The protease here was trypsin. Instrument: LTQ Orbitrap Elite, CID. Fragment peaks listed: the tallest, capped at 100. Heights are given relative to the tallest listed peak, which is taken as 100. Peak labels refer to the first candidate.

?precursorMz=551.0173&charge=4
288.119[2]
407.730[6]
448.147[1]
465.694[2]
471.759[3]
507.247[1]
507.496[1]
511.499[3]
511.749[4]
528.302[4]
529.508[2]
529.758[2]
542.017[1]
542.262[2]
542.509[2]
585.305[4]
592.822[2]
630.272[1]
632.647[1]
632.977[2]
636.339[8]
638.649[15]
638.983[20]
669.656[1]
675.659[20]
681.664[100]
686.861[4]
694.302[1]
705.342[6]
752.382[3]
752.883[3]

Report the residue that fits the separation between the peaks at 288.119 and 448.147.
Gap of 160.028 observed, consistent with residue mass 160.031 for cysteine (C) with carbamidomethylation.

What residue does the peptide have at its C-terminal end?
The residue is arginine (R).

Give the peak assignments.
407.730: y7 2+, 471.759: y8 2+ +Q, 528.302: y9 2+ +L, 592.822: y10 2+ +E, 636.339: y11 2+ +S, 686.861: y12 2+ +T, 752.382: y13 2+ +M, 585.305: y15 3+ +LH, 638.649: y16 3+ +C[Carbamidomethyl], 681.664: y17 3+ +E, 511.499: y17 4+, 705.342: y18 3+ +A, 288.119: b3 +SAE, 448.147: b4 +C[Carbamidomethyl], 465.694: b8 2+, 630.272: b11 2+ +SEL, 694.302: b12 2+ +Q, 511.749: y17 4+ isotope, 638.983: y16 3+ isotope, 752.883: y13 2+ isotope

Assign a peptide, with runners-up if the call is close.
1. SAEC[Carbamidomethyl]LHMTSELQPSLDRAR | very high